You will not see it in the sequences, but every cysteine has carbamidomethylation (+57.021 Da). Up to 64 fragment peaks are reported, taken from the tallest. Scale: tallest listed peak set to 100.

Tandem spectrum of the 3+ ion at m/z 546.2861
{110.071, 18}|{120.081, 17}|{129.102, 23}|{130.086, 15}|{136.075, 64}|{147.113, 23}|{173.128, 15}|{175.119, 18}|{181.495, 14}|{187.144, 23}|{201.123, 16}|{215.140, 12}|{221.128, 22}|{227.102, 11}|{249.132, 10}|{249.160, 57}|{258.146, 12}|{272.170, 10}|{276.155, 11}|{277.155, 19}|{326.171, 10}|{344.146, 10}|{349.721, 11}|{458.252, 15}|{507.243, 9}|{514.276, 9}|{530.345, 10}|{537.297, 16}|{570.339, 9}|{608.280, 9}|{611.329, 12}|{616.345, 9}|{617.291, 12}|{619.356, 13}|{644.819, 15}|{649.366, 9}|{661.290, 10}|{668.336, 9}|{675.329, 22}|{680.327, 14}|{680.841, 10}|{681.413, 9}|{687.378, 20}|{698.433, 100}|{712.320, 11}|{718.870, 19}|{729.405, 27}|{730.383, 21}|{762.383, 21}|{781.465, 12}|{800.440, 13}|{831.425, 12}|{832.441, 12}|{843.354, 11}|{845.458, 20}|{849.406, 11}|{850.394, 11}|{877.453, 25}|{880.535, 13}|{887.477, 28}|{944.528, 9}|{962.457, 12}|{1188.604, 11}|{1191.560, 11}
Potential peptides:
- ISTFDEVM[Oxidation]PALNRK | very high, 99%
PTMs: oxidation on M8 | Calculated monoisotopic mass: 1635.8290 Da | Precursor mass error: +4.5 ppm | Bond coverage: 10 of 13 | From protein: proline--tRNA ligase (TGME49_219850, S8G8I1) | Species: Toxoplasma gondii | Precursor neutral mass: 1635.836 Da | Order not fixed by the main ion series: P9-A10, L11-R13
Explained peaks:
120.081 → imm F
129.102 → y1-H2O
130.086 → y1-NH3
147.113 → y1
173.128 → a2
201.123 → b2
344.146 → internal DEV
349.721 → y6(2+)
530.345 → y4
537.297 → y9(2+)
668.336 → y11(2+)
681.413 → y6-NH3
698.433 → y6
718.870 → y12(2+)
730.383 → y13-CH4SO(2+)
762.383 → y13(2+)
781.465 → y7-CH4SO
845.458 → y7
880.535 → y8-CH4SO
944.528 → y8
1188.604 → y10

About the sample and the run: Sample: Toxoplasma gondii ME49. The sample: strain: ME49; extract: in-gel tryptic digest. The peptides come from proteins digested with trypsin. For these measurements the instrument was Orbitrap Eclipse.